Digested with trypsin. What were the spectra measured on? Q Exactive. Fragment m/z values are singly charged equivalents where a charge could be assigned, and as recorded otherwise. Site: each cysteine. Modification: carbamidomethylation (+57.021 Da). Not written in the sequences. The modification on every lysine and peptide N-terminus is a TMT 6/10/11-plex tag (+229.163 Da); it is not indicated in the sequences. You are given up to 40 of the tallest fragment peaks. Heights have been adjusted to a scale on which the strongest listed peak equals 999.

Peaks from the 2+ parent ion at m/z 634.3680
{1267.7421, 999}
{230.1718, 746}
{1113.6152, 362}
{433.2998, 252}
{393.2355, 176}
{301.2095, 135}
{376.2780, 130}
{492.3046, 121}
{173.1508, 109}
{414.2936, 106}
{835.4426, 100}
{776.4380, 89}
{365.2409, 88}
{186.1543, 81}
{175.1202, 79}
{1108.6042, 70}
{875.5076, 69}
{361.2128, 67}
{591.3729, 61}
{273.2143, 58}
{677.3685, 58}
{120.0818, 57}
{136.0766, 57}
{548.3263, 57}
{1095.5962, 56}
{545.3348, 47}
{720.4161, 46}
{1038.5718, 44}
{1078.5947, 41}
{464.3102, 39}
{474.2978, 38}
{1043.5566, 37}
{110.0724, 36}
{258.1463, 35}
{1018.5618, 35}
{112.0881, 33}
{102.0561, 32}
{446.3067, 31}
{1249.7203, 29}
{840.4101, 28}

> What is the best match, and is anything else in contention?
1. YVVEDGK: firm

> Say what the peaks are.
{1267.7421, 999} prec
{230.1718, 746} cleaved tag
{1113.6152, 362} ?
{433.2998, 252} y2
{393.2355, 176} b1
{301.2095, 135} ?
{376.2780, 130} y1
{492.3046, 121} b2
{173.1508, 109} ?
{414.2936, 106} ?
{835.4426, 100} b5
{776.4380, 89} y5
{365.2409, 88} a1
{186.1543, 81} ?
{175.1202, 79} ?
{1108.6042, 70} ?
{875.5076, 69} y6
{361.2128, 67} ?
{591.3729, 61} b3
{273.2143, 58} ?
{677.3685, 58} y4
{120.0818, 57} ?
{136.0766, 57} Imm-Y
{548.3263, 57} y3
{1095.5962, 56} ?
{545.3348, 47} ?
{720.4161, 46} b4
{1038.5718, 44} ?
{1078.5947, 41} ?
{464.3102, 39} a2
{474.2978, 38} b2-H2O
{1043.5566, 37} ?
{110.0724, 36} ?
{258.1463, 35} ?
{1018.5618, 35} ?
{112.0881, 33} ?
{102.0561, 32} Imm-E
{446.3067, 31} ?
{1249.7203, 29} ?
{840.4101, 28} ?

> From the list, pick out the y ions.
y1, y2, y3, y4, y5 and y6.

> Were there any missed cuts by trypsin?
Zero.